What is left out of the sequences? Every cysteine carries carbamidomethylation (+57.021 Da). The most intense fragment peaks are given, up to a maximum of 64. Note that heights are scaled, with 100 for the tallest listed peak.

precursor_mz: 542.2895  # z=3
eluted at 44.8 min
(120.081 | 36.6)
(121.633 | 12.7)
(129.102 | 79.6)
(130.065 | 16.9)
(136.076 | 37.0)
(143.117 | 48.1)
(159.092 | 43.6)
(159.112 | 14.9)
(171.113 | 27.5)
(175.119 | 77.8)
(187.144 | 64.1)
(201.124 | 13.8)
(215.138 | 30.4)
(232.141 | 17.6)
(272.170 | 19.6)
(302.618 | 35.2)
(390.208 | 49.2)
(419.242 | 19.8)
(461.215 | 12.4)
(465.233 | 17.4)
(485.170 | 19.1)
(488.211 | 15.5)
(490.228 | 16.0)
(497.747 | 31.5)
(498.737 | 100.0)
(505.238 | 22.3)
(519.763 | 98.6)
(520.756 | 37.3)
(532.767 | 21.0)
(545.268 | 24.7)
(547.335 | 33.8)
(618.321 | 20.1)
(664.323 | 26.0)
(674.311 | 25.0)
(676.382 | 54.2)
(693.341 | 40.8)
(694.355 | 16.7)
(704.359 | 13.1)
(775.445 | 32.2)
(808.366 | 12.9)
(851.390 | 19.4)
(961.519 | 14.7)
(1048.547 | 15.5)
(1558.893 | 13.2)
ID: KAVYDSWVEKFPR (secure, 99%)
Theoretical neutral mass: 1623.8409 Da
Mass error: +3.5 ppm
Species: Aspergillus brasiliensis
Observed mass: 1623.847 Da
Fragment ions:
y1: 175.119
y2: 272.170
y3: 419.242
y4: 547.335
y5: 676.382
y6: 775.445
y7: 961.519
y8: 1048.547
b6: 664.323
y11-H2O 2+: 704.359
internal-DSWV: 488.211
imm(F): 120.081
imm(Y): 136.076
imm(W): 159.092

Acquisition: This sample is of Aspergillus brasiliensis CBS 101740 origin. The proteins were cleaved with trypsin. Instrument: Q Exactive HF.